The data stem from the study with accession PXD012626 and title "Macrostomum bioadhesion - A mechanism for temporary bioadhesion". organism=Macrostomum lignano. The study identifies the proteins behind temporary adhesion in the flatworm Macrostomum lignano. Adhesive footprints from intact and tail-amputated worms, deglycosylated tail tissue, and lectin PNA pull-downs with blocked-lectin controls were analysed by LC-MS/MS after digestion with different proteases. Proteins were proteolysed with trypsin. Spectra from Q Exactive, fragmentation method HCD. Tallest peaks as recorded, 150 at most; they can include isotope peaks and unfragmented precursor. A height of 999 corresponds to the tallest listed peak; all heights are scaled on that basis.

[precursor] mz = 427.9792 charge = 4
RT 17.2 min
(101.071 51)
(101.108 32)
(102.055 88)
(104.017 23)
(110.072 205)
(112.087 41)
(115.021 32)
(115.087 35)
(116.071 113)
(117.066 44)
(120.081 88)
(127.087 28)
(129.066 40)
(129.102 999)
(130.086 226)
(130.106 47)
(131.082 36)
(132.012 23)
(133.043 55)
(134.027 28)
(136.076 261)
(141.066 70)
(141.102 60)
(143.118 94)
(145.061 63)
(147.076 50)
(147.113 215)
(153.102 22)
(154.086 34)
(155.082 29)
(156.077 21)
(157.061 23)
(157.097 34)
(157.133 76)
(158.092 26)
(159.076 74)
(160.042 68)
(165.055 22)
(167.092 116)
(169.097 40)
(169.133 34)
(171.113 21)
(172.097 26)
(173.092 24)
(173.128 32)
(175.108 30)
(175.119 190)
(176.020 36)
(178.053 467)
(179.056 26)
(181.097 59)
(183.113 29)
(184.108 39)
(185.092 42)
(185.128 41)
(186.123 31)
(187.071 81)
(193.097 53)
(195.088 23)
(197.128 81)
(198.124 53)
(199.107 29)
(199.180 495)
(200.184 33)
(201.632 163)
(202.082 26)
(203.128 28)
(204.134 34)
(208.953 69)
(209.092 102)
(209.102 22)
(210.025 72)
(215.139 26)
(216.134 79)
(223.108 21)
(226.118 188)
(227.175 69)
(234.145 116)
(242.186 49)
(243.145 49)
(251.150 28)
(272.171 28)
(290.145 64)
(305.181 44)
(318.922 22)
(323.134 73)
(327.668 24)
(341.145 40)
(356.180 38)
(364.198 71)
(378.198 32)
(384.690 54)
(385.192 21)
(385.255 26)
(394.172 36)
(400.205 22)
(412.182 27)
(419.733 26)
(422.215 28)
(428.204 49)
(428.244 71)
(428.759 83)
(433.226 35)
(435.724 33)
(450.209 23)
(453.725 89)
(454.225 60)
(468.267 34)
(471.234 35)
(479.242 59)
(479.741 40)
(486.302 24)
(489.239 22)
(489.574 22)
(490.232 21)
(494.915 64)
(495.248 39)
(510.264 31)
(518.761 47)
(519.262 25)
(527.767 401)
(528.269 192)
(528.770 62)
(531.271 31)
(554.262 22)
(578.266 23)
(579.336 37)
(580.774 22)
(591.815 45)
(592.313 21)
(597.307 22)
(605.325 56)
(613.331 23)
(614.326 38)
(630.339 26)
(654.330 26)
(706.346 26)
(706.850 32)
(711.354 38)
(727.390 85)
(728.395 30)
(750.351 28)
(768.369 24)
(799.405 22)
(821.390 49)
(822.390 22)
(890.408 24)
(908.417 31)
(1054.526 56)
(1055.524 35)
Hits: {"LIADNKPSAH[Carbamidomethyl]GATAASK": "70%"}
Observed mass: 1707.888 Da
Peak assignments: 129.102 (y1-H2O), 199.180 (a2), 527.767 (y11++), 130.086 (y1-NH3), 147.113 (y1), 110.072 (imm. H), 528.269 (y11++ M+1), 234.145 (y2), 216.134 (y2-H2O), 227.175 (b2), 494.915 (y15+++), 528.770 (y11++ M+2), 479.242 (y10++), 1054.526 (y11), 605.325 (y7), 518.761 (y11-H2O++), 130.106 (y1-H2O M+1), 591.815 (y12++), 305.181 (y3), 479.741 (y10++ M+1), 495.248 (y15+++ M+1), 471.234 (y14+++), 1055.524 (y11 M+1), 200.184 (a2 M+1), 435.724 (y9++), 706.850 (y14++ M+1), 101.108 (imm. K), 531.271 (y6-NH3), 706.346 (y14++), 519.262 (y11-H2O++ M+1), 578.266 (int PSAH[Carbamidomethyl]GA), 450.209 (int PSAH[Carbamidomethyl]), 400.205 (y8++), 799.405 (y8), 592.313 (y12++ M+1)